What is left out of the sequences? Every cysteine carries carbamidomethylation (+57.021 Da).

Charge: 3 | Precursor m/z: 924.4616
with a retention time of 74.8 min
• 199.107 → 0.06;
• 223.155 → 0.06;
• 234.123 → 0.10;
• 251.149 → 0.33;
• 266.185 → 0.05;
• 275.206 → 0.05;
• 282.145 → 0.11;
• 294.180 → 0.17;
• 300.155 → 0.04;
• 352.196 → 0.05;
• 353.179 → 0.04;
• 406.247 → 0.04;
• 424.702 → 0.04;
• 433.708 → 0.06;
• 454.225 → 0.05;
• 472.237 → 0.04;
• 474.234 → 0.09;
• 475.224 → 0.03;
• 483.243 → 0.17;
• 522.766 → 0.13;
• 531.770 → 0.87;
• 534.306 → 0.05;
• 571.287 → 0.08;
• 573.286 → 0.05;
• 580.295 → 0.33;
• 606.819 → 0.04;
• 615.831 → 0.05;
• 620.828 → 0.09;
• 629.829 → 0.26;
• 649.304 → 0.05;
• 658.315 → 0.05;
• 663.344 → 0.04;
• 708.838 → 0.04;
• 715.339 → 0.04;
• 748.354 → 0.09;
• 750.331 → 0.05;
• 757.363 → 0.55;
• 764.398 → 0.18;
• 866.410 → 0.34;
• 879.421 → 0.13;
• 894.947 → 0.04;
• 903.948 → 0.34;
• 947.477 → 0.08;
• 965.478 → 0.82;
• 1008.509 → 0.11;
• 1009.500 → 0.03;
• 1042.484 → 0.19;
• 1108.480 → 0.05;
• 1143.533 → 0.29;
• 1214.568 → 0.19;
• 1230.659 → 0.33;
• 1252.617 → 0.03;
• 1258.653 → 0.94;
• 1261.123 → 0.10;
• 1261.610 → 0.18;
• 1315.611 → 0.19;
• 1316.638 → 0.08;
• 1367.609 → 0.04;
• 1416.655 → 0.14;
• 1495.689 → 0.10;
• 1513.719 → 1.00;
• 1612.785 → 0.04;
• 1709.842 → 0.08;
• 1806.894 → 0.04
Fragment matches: int(PT) (199.107), a2 (223.155), b2 (251.149), y2 (275.206), int(PTT-H2O) (282.145), int(VPP) (294.180), int(PTT) (300.155), b3 (352.196), y3 (406.247), b8-H2O 2+ (424.702), b8 2+ (433.708), int(PTTAT) (472.237), b9-H2O 2+ (474.234), b9 2+ (483.243), b10-H2O 2+ (522.766), b10 2+ (531.770), y4 (534.306), b11-H2O 2+ (571.287), b11 2+ (580.295), b12-H2O 2+ (620.828), b12 2+ (629.829), y11-H2O 2+ (649.304), y11 2+ (658.315), y5 (663.344), y12 2+ (708.838), y13-H2O 2+ (748.354), y13 2+ (757.363), y6 (764.398), b8 (866.410), y7 (879.421), y16-H2O 2+ (894.947), y16 2+ (903.948), b9-H2O (947.477), b9 (965.478), y8 (1042.484), y9 (1143.533), y10 (1214.568), a12 (1230.659), b12 (1258.653), y23 2+ (1261.123), y11 (1315.611), y12 (1416.655), y13 (1513.719), y14 (1612.785), y15 (1709.842), y16 (1806.894)
Candidates:
- LHTAGRDDVPPVPTTATYDTEQMKK, probability 99%
Mods: none; Elemental formula: C119H191N33O41S; Precursor error: +1.2 ppm; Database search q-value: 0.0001; Precursor neutral mass: 2770.363 Da; Order not shown by the fragments: L1-H2, A4-D8

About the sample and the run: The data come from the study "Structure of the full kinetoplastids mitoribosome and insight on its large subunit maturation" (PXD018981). Organisms in this study: Leishmania tarentolae and Trypanosoma cruzi cruzi. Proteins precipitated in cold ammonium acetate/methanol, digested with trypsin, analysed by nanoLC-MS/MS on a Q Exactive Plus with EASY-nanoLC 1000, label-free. Enzyme used for proteolysis: trypsin.